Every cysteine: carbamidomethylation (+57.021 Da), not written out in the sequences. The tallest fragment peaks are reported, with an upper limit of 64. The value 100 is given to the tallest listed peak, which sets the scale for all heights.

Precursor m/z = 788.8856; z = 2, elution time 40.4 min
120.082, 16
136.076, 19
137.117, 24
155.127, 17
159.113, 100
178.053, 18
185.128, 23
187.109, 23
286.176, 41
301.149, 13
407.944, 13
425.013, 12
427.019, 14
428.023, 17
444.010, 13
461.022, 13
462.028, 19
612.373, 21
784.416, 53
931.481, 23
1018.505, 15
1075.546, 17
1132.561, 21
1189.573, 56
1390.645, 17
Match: SVGGSGGGSFGDNLVTR[Label:13C(6)15N(4)] (confidence 99%)
Formula: C58[13C]6H103N17[15N]4O25; Mass error: +3.2 ppm; Explained intensity: 71%; Backbone bonds with an ion: 11 of 16; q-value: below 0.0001
Fragment assignments: y1 (185.128) | y2 (286.176) | y5 (612.373) | y7 (784.416) | y8 (931.481) | y9 (1018.505) | y10 (1075.546) | y11 (1132.561) | y12 (1189.573) | y15 (1390.645) | b2 (187.109) | b4 (301.149) | a2 (159.113) | imm. F (120.082)

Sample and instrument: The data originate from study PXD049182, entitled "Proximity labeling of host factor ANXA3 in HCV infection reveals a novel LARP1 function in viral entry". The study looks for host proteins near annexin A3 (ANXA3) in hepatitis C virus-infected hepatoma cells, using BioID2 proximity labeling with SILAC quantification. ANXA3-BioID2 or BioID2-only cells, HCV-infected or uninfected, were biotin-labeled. Recorded for this sample: organism: Homo sapiens; hepatitis C virus; strain: Huh7.5; material: cell lysate streptavidin pull-down; extract: biotinylated proteins, streptavidin enrichment, in-gel trypsin digest. Peptides were generated by digestion with trypsin. Fragmentation: HCD; instrument: Q Exactive.